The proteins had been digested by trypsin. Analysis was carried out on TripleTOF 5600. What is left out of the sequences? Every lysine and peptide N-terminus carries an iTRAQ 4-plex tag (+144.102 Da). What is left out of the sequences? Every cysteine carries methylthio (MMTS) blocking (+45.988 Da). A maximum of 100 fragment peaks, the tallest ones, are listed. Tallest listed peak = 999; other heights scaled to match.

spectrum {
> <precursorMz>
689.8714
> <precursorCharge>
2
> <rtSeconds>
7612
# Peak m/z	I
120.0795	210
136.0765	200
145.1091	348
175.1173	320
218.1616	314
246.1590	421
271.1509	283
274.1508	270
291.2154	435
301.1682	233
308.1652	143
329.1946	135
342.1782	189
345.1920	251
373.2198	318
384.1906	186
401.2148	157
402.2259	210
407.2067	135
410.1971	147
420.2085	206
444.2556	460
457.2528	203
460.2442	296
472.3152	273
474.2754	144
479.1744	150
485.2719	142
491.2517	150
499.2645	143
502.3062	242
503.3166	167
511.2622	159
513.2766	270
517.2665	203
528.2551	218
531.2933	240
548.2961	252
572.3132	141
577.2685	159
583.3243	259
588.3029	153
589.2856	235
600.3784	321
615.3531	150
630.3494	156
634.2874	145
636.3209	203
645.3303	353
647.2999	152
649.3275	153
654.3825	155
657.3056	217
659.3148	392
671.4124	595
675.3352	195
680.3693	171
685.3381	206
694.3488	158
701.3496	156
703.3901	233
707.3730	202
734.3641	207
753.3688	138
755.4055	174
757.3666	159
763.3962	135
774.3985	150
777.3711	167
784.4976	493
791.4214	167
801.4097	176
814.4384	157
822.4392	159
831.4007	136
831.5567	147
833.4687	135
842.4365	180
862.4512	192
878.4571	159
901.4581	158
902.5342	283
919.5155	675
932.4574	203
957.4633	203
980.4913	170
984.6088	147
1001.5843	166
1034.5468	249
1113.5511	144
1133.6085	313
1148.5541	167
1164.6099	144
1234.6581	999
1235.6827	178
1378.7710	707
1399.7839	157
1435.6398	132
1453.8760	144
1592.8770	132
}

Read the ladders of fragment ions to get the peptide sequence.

The precursor ion (m/z 689.8714, charge 2+) has a neutral mass of 1377.728 Da.

y-ion ladder, read starting at the C-terminus, from H2O plus a proton (19.018):
y1 175.1173: +156.0995 = R
y 919.5155: +744.3982 = a gap of unknown composition
y 1034.5468: +115.0313 = D
y 1133.6085: +99.0617 = V
The gap from the last y ion to the whole peptide (MH+) is 245.13, which corresponds to T with the terminal +144.10

For the b series, read from the N-terminus and start from a proton (1.007):
b1 246.1590: +245.1517 = T with the terminal +144.10
b3 460.2442: +214.0852 = possibly D + V (order not shown)
b4 517.2665: +57.0223 = G
b5 588.3029: +71.0364 = A
b6 645.3303: +57.0274 = G
b7 831.4007: +186.0704 = W

Between the cleavages of b 831.4007 and y 175.1173, by the precursor mass: 373.22 = possibly K(+144.10) + T (order not shown)

Putting the steps together: TVDGAGW<373.22>R. This is not a full sequence.

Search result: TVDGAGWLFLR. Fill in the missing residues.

Gap 373.22 -> LFL (373.237)
Its calculated mass is 1377.753 Da, and the precursor gives 1377.728.

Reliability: 0.99
Annotated peaks: immonium F (120.0795) | cleaved tag (145.1091) | y1 (175.1173) | a1 (218.1616) | b1 (246.1590) | b3 (460.2442) | b4-H2O (499.2645) | b4 (517.2665) | b5 (588.3029) | b6 (645.3303) | b7 (831.4007) | y8 (919.5155) | y9 (1034.5468) | y10 (1133.6085)